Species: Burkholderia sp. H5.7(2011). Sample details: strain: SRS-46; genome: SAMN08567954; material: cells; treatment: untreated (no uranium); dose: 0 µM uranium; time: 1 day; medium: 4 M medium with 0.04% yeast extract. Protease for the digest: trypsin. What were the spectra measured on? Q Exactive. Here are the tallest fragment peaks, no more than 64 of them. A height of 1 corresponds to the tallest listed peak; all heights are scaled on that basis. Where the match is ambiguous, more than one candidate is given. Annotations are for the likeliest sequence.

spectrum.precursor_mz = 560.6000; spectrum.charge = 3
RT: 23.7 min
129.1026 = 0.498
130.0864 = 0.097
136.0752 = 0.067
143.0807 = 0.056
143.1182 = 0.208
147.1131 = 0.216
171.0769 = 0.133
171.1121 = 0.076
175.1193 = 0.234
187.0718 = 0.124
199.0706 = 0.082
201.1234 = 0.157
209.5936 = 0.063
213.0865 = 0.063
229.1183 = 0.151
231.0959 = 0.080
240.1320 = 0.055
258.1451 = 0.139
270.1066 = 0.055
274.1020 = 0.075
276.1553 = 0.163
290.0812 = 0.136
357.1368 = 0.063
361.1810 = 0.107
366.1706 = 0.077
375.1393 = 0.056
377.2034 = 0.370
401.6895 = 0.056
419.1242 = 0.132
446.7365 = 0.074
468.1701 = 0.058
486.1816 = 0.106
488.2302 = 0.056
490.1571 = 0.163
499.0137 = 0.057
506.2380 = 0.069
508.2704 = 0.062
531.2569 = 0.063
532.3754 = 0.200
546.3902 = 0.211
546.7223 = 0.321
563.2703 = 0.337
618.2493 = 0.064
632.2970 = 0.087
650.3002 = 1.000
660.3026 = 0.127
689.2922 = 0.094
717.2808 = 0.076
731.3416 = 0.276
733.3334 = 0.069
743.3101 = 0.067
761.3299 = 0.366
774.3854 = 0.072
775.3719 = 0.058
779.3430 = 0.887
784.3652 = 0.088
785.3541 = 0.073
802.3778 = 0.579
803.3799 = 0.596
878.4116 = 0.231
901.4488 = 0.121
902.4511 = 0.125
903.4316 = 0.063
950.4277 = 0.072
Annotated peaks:
  147.1131 y1+ +K
  276.1553 y2+ +E
  377.2034 y3+ +T
  563.2703 y5+ +GE
  650.3002 y6+ +S
  779.3430 y7+ +E
  878.4116 y8+ +V
  531.2569 b4+
  660.3026 b5+ +E
  731.3416 b6+ +A
  366.1706 b6++
  802.3778 b7+ +A
  401.6895 b7++
  901.4488 b8+ +V
  130.0864 y1-NH3+
  258.1451 y2-H2O+
  488.2302 y4-H2O+
  632.2970 y6-H2O+
  761.3299 y7-H2O+
  689.2922 y13-H2O++
  784.3652 b7-H2O+
  785.3541 b7-NH3+
  129.1026 a1+
  774.3854 a7+
  143.0807 internal AA
  143.1182 internal AV-CO
  171.1121 internal AV
  187.0718 internal GE
  201.1234 internal VE-CO
  213.0865 internal ET-H2O
  229.1183 internal VE
  231.0959 internal ET
  274.1020 internal ESG
  803.3799 b7+ isotope
  902.4511 b8+ isotope
Leading candidate: [Carbamyl]-LKDMEAAVESGETEK
ID confidence: medium, 75%
Close rivals: none close